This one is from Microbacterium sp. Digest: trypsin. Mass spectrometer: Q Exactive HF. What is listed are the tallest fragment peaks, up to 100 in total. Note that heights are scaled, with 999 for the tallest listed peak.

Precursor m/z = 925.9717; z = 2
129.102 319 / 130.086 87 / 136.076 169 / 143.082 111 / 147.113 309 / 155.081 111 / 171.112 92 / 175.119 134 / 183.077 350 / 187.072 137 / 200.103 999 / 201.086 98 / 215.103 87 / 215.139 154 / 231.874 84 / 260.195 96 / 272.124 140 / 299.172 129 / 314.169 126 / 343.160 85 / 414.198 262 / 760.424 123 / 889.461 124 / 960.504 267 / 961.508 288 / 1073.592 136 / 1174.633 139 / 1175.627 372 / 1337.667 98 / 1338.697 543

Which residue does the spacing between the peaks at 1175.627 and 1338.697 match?
Between the peaks lies a gap of 163.070, matching tyrosine (Y), for which the residue mass is 163.063.

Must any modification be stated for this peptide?
No, nothing to report.

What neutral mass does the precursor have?
1849.929 Da, the result of (m/z minus 1.00728) times 2.

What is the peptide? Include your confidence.
AQVDVYTLAEDVTEGLK, probability 99%

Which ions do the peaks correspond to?
y1-H2O = 129.102, y1-NH3 = 130.086, imm Y = 136.076, y1 = 147.113, internal GL = 171.112, b2-NH3 = 183.077, internal EG = 187.072, b2 = 200.103, internal AE = 201.086, internal VD = 215.103, internal TL = 215.139, y2 = 260.195, b3 = 299.172, internal VDV = 314.169, internal QVD = 343.160, b4 = 414.198, b9 = 961.508, y11 = 1175.627, y12 = 1338.697

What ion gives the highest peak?
Ion: b2. m/z: 200.103. Corresponds to the first 2 residues (AQ), charge 1+.

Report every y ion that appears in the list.
y1, y2, y11 and y12.

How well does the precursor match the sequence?
The deviation from the calculated m/z of 925.9727 is -1.1 ppm.

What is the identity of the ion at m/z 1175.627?
The peak at m/z 1175.627 is the ion y11, which here means the last 11 residues (TLAEDVTEGLK), charge 1+.